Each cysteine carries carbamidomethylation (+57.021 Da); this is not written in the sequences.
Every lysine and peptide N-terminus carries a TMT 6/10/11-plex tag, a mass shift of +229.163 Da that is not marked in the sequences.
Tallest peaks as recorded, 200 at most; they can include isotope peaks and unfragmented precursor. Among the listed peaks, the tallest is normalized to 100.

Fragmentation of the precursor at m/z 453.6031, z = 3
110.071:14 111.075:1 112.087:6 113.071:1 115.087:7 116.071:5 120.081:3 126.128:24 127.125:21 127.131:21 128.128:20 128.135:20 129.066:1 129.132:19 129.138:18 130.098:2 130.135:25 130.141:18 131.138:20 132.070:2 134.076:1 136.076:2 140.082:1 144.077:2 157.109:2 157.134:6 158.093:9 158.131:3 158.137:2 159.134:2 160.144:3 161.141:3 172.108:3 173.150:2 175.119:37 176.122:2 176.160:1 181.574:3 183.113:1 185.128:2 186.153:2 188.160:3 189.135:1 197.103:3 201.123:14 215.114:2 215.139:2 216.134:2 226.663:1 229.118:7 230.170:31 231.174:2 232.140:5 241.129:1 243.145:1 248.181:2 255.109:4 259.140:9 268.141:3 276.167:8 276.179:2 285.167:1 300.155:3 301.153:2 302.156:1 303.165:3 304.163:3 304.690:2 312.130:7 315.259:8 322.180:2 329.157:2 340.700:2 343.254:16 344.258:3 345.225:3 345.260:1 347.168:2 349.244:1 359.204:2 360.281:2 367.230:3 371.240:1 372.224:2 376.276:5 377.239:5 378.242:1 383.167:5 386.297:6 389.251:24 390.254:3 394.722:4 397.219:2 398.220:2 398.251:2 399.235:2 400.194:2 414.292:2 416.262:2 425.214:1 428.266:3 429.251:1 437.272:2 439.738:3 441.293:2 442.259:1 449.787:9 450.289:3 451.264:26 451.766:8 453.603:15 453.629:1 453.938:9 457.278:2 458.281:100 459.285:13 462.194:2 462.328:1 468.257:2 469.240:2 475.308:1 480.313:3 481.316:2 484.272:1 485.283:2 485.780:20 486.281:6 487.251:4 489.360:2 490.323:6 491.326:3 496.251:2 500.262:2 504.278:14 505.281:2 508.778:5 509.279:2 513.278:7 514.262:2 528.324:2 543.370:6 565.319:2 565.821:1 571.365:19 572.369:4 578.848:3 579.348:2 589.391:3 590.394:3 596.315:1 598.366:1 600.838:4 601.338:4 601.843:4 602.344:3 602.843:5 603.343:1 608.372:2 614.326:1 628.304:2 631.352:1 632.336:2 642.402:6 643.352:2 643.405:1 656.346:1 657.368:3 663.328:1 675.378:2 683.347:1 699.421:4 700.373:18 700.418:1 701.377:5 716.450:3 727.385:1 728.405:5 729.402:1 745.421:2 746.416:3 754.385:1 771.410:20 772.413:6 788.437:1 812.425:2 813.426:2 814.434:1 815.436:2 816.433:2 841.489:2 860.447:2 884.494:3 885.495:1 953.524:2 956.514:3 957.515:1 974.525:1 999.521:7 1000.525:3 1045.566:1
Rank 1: LDIAGRDITR
Probability correct: 99%
Error: -0.4 ppm | Bond coverage: 9 of 9 | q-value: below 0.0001 | Observed mass: 1357.787 Da | Order taken from the database: none
Ion assignments:
* 112.087 = imm R-NH3
* 126.128 = reporter
* 127.125 = reporter
* 127.131 = reporter
* 128.128 = reporter
* 128.135 = reporter
* 129.066 = internal AG
* 129.132 = reporter
* 129.138 = reporter
* 130.135 = reporter
* 130.141 = reporter
* 131.138 = reporter
* 157.109 = y(1)-H2O
* 157.134 = internal IA-CO
* 158.093 = y(1)-NH3
* 175.119 = y(1)
* 176.122 = y(1) 13C
* 185.128 = internal IA
* 201.123 = internal DI-CO
* 215.139 = internal IT
* 229.118 = internal DI
* 230.170 = cleaved tag
* 231.174 = cleaved tag 13C
* 259.140 = y(2)-NH3
* 276.167 = y(2)
* 285.167 = internal AGR
* 300.155 = internal DIA
* 315.259 = a(1)
* 322.180 = y(5)-NH3++
* 329.157 = internal GRD
* 343.254 = b(1)
* 344.258 = b(1) 13C
* 345.260 = b(1) 13C2
* 359.204 = y(6)++
* 371.240 = y(3)-H2O
* 372.224 = y(3)-NH3
* 389.251 = y(3)
* 390.254 = y(3) 13C
* 394.722 = y(7)++
* 398.251 = internal IAGR
* 400.194 = internal AGRD
* 428.266 = b(6)++
* 442.259 = y(8)-H2O++
* 451.264 = y(8)++
* 451.766 = y(8)++ 13C
* 453.603 = prec+++
* 453.938 = prec+++ 13C
* 458.281 = b(2)
* 459.285 = b(2) 13C
* 485.780 = b(7)++
* 486.281 = b(7)++ 13C
* 487.251 = y(4)-NH3
* 500.262 = y(9)-NH3++
* 504.278 = y(4)
* 505.281 = y(4) 13C
* 508.778 = y(9)++
* 509.279 = y(9)++ 13C
* 543.370 = a(3)
* 571.365 = b(3)
* 572.369 = b(3) 13C
* 642.402 = b(4)
* 643.352 = y(5)-NH3
* 643.405 = b(4) 13C
* 699.421 = b(5)
* 700.373 = y(6)-NH3
* 700.418 = b(5) 13C
* 701.377 = y(6)-NH3 13C
* 771.410 = y(7)-NH3
* 772.413 = y(7)-NH3 13C
* 788.437 = y(7)
* 884.494 = y(8)-NH3
* 885.495 = y(8)-NH3 13C
* 953.524 = b(7)-NH3
* 999.521 = y(9)-NH3
* 1000.525 = y(9)-NH3 13C

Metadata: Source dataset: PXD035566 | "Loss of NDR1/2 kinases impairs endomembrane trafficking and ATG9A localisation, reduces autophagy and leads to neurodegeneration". Sample origin: Mus musculus. Sample details: strain: C57BL/6J background; material: hippocampus; time: postnatal day 20; extract: total proteome (phospho-enrichment flow-through), high-pH reversed-phase fraction; tmt mix: 5 control and 5 Ndr1/2 double knockout hippocampi; fraction: high-pH fraction 4. Digestion protease: trypsin. Recorded with HCD fragmentation (instrument: Orbitrap Eclipse).